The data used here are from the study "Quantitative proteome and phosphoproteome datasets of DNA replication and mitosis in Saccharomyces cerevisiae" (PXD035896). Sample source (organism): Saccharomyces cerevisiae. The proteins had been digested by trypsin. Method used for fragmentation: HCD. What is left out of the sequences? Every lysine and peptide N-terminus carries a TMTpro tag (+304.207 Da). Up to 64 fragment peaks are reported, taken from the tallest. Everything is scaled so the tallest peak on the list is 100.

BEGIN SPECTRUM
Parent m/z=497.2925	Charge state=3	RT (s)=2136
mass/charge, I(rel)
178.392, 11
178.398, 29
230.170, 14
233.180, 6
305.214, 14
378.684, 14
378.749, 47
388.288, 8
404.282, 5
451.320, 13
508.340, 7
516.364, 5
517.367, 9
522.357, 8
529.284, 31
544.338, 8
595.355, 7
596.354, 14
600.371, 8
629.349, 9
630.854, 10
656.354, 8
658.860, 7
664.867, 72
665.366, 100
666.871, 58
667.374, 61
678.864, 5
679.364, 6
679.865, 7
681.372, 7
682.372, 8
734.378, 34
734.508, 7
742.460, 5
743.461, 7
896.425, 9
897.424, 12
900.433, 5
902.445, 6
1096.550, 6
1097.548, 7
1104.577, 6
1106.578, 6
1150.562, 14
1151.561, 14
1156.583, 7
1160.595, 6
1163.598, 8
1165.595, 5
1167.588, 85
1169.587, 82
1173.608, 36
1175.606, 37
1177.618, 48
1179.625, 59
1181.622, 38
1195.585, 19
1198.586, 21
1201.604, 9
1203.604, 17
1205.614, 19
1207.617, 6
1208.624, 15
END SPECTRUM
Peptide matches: no confident match
Observed mass: 1488.856 Da